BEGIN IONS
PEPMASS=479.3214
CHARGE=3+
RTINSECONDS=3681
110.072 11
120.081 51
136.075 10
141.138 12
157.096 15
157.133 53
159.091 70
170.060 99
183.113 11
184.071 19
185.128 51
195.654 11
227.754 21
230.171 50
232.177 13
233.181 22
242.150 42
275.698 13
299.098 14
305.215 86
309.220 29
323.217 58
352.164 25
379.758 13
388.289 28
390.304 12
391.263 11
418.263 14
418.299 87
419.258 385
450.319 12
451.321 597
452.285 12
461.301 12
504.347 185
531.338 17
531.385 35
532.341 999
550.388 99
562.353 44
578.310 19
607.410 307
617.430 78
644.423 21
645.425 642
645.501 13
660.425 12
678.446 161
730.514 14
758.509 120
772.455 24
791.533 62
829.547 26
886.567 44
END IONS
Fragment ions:
157.096  internal GV
157.133  internal LA-28
185.128  internal LA
242.150  internal LAG
275.698  y2(2+)
305.215  cleaved tag
391.263  a1
419.258  b1
451.321  y1
504.347  a2
532.341  b2
550.388  y2
607.410  y3
617.430  a3
645.425  b3
678.446  y4
730.514  a4
758.509  b4
791.533  y5
829.547  b5
886.567  b6
Candidate: (+304.21)-NLILAGVK(+304.21)
Conf.: near certain, 99%
Alternatives: n/a
Modifications: a TMTpro tag on the N-terminus and a TMTpro tag on K8; Molecular formula: C54[13C]14H120N12[15N]4O16; Cleavages seen: 7 of 7; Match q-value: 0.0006; Protein match: SUMO-activating enzyme subunit 1 (SAE1, Q9UBE0); Location: 54-61; Neutral mass: 1434.942 Da; Order not fixed by the main ion series: none

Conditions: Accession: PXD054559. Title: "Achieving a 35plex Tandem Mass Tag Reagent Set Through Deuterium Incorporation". Species sampled: Homo sapiens. Recorded for this sample: material: cells. The proteins were cleaved with trypsin. Fragmentation | HCD.